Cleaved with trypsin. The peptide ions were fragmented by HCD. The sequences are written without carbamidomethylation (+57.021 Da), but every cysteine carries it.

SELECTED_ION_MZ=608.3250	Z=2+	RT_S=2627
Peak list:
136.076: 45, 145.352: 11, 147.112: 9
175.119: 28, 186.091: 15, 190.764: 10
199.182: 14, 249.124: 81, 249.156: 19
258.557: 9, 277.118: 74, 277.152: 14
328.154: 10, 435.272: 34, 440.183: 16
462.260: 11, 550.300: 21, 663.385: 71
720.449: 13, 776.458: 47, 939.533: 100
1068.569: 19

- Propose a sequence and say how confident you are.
  FEYILDFLR
Reliability: firm
Competing matches: none found

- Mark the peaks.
  136.076 (immonium Y) | 175.119 (y(1)) | 249.124 (a(2)) | 277.118 (b(2)) | 435.272 (y(3)) | 440.183 (b(3)) | 550.300 (y(4)) | 663.385 (y(5)) | 939.533 (y(7)) | 1068.569 (y(8))